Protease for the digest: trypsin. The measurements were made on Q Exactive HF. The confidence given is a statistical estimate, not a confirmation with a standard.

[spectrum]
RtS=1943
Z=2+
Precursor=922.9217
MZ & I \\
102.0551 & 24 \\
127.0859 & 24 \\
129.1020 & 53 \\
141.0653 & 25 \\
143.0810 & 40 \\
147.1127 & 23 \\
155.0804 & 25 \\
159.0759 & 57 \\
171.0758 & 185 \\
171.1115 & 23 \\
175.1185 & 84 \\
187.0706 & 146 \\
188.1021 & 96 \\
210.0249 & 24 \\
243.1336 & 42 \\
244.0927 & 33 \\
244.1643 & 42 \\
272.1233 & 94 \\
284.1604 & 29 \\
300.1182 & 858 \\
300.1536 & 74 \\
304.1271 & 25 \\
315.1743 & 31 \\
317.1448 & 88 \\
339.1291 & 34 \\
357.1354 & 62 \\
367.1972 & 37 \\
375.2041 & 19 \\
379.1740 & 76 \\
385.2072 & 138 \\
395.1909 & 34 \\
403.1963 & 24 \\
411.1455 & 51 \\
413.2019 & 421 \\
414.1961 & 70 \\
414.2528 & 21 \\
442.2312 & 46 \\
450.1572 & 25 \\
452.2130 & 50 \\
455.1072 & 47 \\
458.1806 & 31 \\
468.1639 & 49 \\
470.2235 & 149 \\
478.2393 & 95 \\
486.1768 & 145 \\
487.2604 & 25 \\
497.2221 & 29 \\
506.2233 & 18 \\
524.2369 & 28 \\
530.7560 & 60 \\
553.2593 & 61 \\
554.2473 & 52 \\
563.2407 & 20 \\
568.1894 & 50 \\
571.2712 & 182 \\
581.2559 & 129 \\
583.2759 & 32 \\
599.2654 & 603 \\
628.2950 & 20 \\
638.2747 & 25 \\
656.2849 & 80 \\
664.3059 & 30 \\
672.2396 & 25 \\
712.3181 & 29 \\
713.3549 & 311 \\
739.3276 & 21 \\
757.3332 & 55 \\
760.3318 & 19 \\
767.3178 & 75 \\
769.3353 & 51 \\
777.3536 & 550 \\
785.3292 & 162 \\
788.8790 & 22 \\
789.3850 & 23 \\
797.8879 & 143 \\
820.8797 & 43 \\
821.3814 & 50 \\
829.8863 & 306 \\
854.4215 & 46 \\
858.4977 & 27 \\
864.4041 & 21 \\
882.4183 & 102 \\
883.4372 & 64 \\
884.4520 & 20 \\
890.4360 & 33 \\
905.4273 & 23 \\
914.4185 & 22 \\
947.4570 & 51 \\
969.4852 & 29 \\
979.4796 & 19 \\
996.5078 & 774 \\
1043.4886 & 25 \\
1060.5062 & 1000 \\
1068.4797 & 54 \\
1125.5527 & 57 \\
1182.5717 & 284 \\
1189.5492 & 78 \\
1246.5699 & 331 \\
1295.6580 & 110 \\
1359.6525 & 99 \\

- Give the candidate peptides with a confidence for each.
  GEP(ox)GELGEP(ox)GLP(ox)GEVGM(ox)R
Certainty: fairly confident, 90%

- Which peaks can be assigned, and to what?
  175.1185: y1
379.1740: y3
478.2393: y4
664.3059: y6
777.3536: y7
890.4360: y8
947.4570: y9
1060.5062: y10
530.7560: y10++
1189.5492: y11
1246.5699: y12
1359.6525: y13
829.8863: y16++
187.0706: b2
300.1182: b3
357.1354: b4
486.1768: b5
599.2654: b6
656.2849: b7
785.3292: b8
1068.4797: b11
315.1743: y3-CH4SO
713.3549: y7-CH4SO
760.3318: y7-NH3
996.5078: y10-CH4SO
1043.4886: y10-NH3
1125.5527: y11-CH4SO
1182.5717: y12-CH4SO
1295.6580: y13-CH4SO
797.8879: y16-CH4SO++
820.8797: y16-H2O++
339.1291: b4-H2O
581.2559: b6-H2O
638.2747: b7-H2O
767.3178: b8-H2O
159.0759: a2
272.1233: a3
571.2712: a6
628.2950: a7
757.3332: a8
143.0810: P(ox)G-CO internal
171.0758: P(ox)G internal
171.1115: LG internal
243.1336: EL internal
284.1604: P(ox)GL internal
300.1536: GEL internal
413.2019: P(ox)GEL internal
470.2235: P(ox)GELG internal
102.0551: imm(E)
821.3814: y16-H2O++ isotope

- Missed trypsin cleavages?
  Missed cleavages: none.